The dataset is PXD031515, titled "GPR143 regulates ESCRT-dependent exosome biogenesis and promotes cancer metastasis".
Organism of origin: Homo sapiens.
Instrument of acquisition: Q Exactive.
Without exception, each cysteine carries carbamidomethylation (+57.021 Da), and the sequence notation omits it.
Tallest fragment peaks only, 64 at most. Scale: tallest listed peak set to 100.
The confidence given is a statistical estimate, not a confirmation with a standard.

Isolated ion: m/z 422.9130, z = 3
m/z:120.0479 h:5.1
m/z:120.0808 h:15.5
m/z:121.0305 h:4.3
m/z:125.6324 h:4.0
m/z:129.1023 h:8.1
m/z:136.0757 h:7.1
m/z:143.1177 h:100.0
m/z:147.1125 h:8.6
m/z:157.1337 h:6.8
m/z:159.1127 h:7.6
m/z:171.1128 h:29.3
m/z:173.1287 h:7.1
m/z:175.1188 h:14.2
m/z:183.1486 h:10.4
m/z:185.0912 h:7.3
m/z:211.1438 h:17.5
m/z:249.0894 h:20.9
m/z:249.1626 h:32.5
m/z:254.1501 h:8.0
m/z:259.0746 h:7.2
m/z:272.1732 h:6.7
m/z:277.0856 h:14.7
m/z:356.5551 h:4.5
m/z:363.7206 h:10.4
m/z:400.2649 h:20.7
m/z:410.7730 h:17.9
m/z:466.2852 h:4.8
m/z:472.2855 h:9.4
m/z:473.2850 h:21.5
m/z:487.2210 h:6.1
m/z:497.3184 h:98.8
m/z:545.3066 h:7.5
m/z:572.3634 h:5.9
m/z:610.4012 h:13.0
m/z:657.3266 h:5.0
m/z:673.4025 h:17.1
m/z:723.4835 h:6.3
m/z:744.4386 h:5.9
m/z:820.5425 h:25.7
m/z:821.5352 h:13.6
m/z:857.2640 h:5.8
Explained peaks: 175.12: y1 +R; 400.26: y3 +PK; 497.32: y4 +P; 249.16: y4++; 610.40: y5 +L; 723.48: y6 +L; 820.54: y7 +P; 410.77: y7++; 171.11: b2 +GL; 657.33: b6; 466.29: y8-H2O++; 254.15: b3-CH4SO; 143.12: a2; 183.15: internal PL-CO; 211.14: internal PL; 249.09: internal M(+15.99)E-CO; 259.07: internal M(+15.99)E-H2O; 277.09: internal M(+15.99)E; 487.22: internal LM(+15.99)EP; 821.54: y7 isotope
Top candidate: GLM(+15.99)EPLLPPKR
ID confidence: firm
Error: +0.5 ppm
Explained intensity: 73%
Bonds covered: 7 of 10
From protein: Glutaminyl-peptide cyclotransferase-like protein (QPCTL, Q9NXS2)
Residues: 17-27
Order not shown by the fragments: G1-L2, M3-E4, P9-K10